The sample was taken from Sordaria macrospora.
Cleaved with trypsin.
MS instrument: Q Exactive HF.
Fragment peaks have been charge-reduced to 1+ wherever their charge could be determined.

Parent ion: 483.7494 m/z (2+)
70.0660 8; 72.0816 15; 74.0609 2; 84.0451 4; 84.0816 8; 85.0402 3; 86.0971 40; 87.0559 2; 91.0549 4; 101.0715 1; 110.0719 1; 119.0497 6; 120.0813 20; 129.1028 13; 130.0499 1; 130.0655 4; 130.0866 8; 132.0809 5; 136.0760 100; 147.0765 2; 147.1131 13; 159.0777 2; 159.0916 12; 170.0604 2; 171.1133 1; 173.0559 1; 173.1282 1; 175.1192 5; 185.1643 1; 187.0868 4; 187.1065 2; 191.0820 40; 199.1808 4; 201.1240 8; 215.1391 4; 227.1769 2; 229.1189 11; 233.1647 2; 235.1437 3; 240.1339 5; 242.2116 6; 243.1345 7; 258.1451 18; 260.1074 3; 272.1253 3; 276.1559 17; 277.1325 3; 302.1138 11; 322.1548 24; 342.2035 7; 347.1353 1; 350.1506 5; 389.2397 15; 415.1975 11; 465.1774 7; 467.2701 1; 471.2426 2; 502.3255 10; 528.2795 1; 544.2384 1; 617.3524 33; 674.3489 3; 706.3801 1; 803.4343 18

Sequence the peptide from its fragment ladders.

For the precursor at m/z 483.7494 in charge state 2+, the neutral mass is 965.484 Da.

Start at 19.018 (water plus a proton) and follow the y series from the C-terminus:
y1 147.1131: +128.0953 = K
y2 276.1559: +129.0428 = E
y3 389.2397: +113.0838 = L/I
y4 502.3255: +113.0858 = L/I
y5 617.3524: +115.0269 = D
y6 803.4343: +186.0819 = W
The last y ion falls 163.06 short of MH+, which corresponds to Y

Reading from the N-terminal end, the b series starts at a proton (1.007):
b2 350.1506: +349.1433 = a gap (could be W + Y, in either order)
b3 465.1774: +115.0268 = D

The match is the peptide YWDIIEK. Its calculated mass is 965.486 Da. The steps do not tell L from I, so the letters chosen there are not shown by the ladders.

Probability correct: 0.99
Peak identities: y1 (147.1131), y2 (276.1559), y3 (389.2397), y4 (502.3255), y5 (617.3524), y6 (803.4343), b2 (350.1506), b3 (465.1774), y1-H2O (129.1028), y1-NH3 (130.0866), y2-H2O (258.1451), a2 (322.1548), internal-II-CO (199.1808), internal-DI-CO (201.1240), internal-IE-CO (215.1391), internal-II (227.1769), internal-DI (229.1189), internal-IE (243.1345), internal-WD (302.1138), internal-DII (342.2035), internal-WDI (415.1975), internal-DIIE (471.2426), internal-WDII (528.2795), immonium E-H2O (84.0451), immonium K-NH3 (84.0816), immonium L/I (86.0971), immonium Y (136.0760), immonium W (159.0916)